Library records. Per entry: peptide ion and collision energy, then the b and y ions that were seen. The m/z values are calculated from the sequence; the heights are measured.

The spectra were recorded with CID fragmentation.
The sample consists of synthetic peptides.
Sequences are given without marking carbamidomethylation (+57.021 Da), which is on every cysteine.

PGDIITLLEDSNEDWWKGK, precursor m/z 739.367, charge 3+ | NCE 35
#1 m/z 270.108: 20 (b3)
#2 m/z 352.698: 8 (y5++)
#3 m/z 383.193: 20 (b4)
#4 m/z 474.732: 4 (y7++)
#5 m/z 496.277: 16 (b5)
#6 m/z 518.309: 24 (y4)
#7 m/z 575.270: 20 (y9++)
#8 m/z 597.324: 8 (b6)
#9 m/z 632.783: 20 (y10++)
#10 m/z 697.305: 24 (y11++)
#11 m/z 704.388: 24 (y5)
#12 m/z 710.408: 32 (b7)
#13 m/z 753.847: 20 (y12++)
#14 m/z 810.389: 20 (y13++)
#15 m/z 819.415: 8 (y6)
#16 m/z 823.492: 16 (b8)
#17 m/z 860.912: 92 (y14++)
#18 m/z 917.455: 100 (y15++)
#19 m/z 948.457: 8 (y7)
#20 m/z 952.535: 24 (b9)
#21 m/z 973.997: 16 (y16++)
#22 m/z 1031.510: 40 (y17++)
#23 m/z 1035.494: 8 (b18++)
#24 m/z 1060.021: 88 (y18++)
#25 m/z 1062.500: 8 (y8)
#26 m/z 1067.562: 4 (b10)
#27 m/z 1149.532: 4 (y9)
#28 m/z 1264.559: 4 (y10)
#29 m/z 1393.602: 4 (y11)
#30 m/z 1512.706: 4 (b14)

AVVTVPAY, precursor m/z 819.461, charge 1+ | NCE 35
#1 m/z 270.181: 2 (b3)
#2 m/z 350.171: 32 (y3)
#3 m/z 371.229: 13 (b4)
#4 m/z 449.239: 3 (y4)
#5 m/z 470.297: 100 (b5)
#6 m/z 550.287: 7 (y5)
#7 m/z 567.350: 12 (b6)
#8 m/z 638.387: 48 (b7)
#9 m/z 649.356: 3 (y6)

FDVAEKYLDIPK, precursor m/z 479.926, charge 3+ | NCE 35
#1 m/z 147.113: 1 (y1)
#2 m/z 244.166: 6 (y2)
#3 m/z 263.103: 25 (b2)
#4 m/z 293.184: 1 (y5++)
#5 m/z 357.250: 11 (y3)
#6 m/z 362.171: 6 (b3)
#7 m/z 374.716: 4 (y6++)
#8 m/z 427.208: 4 (b7++)
#9 m/z 433.208: 3 (b4)
#10 m/z 438.763: 5 (y7++)
#11 m/z 472.277: 6 (y4)
#12 m/z 503.284: 8 (y8++)
#13 m/z 538.803: 41 (y9++)
#14 m/z 541.264: 5 (b9++)
#15 m/z 562.251: 4 (b5)
#16 m/z 585.361: 7 (y5)
#17 m/z 588.337: 100 (y10++)
#18 m/z 597.806: 2 (b10++)
#19 m/z 645.851: 39 (y11++)
#20 m/z 646.332: 41 (b11++)
#21 m/z 690.346: 4 (b6)
#22 m/z 748.424: 6 (y6)
#23 m/z 853.409: 2 (b7)

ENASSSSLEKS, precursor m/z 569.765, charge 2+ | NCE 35
#1 m/z 234.145: 62 (y2)
#2 m/z 244.093: 10 (b2)
#3 m/z 315.130: 10 (b3)
#4 m/z 363.187: 27 (y3)
#5 m/z 402.162: 8 (b4)
#6 m/z 448.222: 8 (y9++)
#7 m/z 476.271: 12 (y4)
#8 m/z 489.194: 2 (b5)
#9 m/z 505.243: 25 (y10++)
#10 m/z 517.243: 100 (b10++)
#11 m/z 563.304: 45 (y5)
#12 m/z 650.336: 40 (y6)
#13 m/z 663.258: 5 (b7)
#14 m/z 737.368: 62 (y7)
#15 m/z 776.342: 5 (b8)
#16 m/z 824.400: 55 (y8)
#17 m/z 895.437: 32 (y9)
#18 m/z 905.385: 52 (b9)

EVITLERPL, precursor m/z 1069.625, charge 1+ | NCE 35
#1 m/z 342.202: 3 (b3)
#2 m/z 385.256: 100 (y3)
#3 m/z 443.250: 4 (b4)
#4 m/z 514.298: 7 (y4)
#5 m/z 556.334: 4 (b5)
#6 m/z 627.382: 14 (y5)
#7 m/z 685.377: 7 (b6)
#8 m/z 728.430: 12 (y6)
#9 m/z 841.514: 11 (y7)
#10 m/z 940.583: 99 (y8)

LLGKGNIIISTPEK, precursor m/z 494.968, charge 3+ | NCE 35
#1 m/z 227.175: 6 (b2)
#2 m/z 337.690: 15 (y6++)
#3 m/z 348.724: 6 (b7++)
#4 m/z 373.208: 4 (y3)
#5 m/z 394.232: 7 (y7++)
#6 m/z 405.266: 72 (b8++)
#7 m/z 412.292: 3 (b4)
#8 m/z 461.808: 24 (b9++)
#9 m/z 474.256: 7 (y4)
#10 m/z 505.324: 3 (b10++)
#11 m/z 561.288: 31 (y5)
#12 m/z 583.356: 3 (b6)
#13 m/z 628.864: 49 (y12++)
#14 m/z 674.372: 100 (y6)
#15 m/z 685.406: 6 (y13++)
#16 m/z 696.440: 57 (b7)
#17 m/z 787.456: 4 (y7)
#18 m/z 809.524: 18 (b8)

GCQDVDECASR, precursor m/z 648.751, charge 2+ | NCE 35
#1 m/z 218.059: 7 (b2)
#2 m/z 262.151: 11 (y2)
#3 m/z 333.188: 8 (y3)
#4 m/z 346.118: 6 (b3)
#5 m/z 461.145: 10 (b4)
#6 m/z 493.219: 29 (y4)
#7 m/z 540.225: 34 (y9++)
#8 m/z 560.213: 44 (b5)
#9 m/z 620.240: 8 (y10++)
#10 m/z 622.261: 25 (y5)
#11 m/z 675.240: 13 (b6)
#12 m/z 737.288: 100 (y6)
#13 m/z 804.283: 12 (b7)
#14 m/z 836.357: 22 (y7)
#15 m/z 951.384: 38 (y8)
#16 m/z 964.314: 6 (b8)
#17 m/z 1035.351: 11 (b9)
#18 m/z 1079.442: 23 (y9)
#19 m/z 1122.383: 6 (b10)

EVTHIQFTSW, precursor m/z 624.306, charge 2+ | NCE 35
#1 m/z 205.097: 58 (y1)
#2 m/z 229.118: 2 (b2)
#3 m/z 292.129: 88 (y2)
#4 m/z 330.166: 2 (b3)
#5 m/z 393.177: 39 (y3)
#6 m/z 459.727: 1 (y7++)
#7 m/z 467.225: 4 (b4)
#8 m/z 478.745: 6 (b8++)
#9 m/z 522.261: 33 (b9++)
#10 m/z 540.245: 73 (y4)
#11 m/z 559.785: 3 (y9++)
#12 m/z 580.309: 24 (b5)
#13 m/z 668.304: 10 (y5)
#14 m/z 708.367: 67 (b6)
#15 m/z 781.388: 1 (y6)
#16 m/z 855.436: 65 (b7)
#17 m/z 918.447: 2 (y7)
#18 m/z 956.484: 84 (b8)
#19 m/z 1019.495: 7 (y8)
#20 m/z 1043.516: 100 (b9)